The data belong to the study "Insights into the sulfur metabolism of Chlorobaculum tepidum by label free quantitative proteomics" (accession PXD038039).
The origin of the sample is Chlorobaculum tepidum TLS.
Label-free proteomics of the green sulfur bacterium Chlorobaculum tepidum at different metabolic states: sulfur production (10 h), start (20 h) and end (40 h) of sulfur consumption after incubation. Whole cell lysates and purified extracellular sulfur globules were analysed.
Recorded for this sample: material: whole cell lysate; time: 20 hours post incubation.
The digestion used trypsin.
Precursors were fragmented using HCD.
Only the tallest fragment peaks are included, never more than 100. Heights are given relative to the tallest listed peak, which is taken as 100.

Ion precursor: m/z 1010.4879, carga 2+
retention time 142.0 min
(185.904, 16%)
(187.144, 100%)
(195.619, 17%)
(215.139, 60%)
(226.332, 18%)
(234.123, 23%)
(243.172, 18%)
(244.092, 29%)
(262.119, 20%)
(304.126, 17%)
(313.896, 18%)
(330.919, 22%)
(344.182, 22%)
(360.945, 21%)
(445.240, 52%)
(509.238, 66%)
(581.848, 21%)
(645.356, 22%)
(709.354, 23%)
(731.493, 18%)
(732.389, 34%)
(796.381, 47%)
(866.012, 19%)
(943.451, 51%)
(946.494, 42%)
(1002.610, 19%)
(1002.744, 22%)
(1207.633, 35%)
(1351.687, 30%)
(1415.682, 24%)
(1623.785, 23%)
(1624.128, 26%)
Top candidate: TLENFGSTNLFSSISM(ox)QK (90%)
Mods: oxidation on M16
Bond coverage: 7 of 17
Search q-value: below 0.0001
From protein: POTRA domain-containing protein (CT1669, Q8KBW3)
Residues: 285-302
Peaks accounted for: 509.24 is y4, 709.35 is y6, 796.38 is y7, 943.45 is y8, 1415.68 is y13, 215.14 is b2, 344.18 is b3, 445.24 is y4-CH4SO, 645.36 is y6-CH4SO, 732.39 is y7-CH4SO, 1207.63 is y11-CH4SO, 1351.69 is y13-CH4SO, 187.14 is a2, 234.12 is NF-CO internal, 244.09 is EN internal, 262.12 is NF internal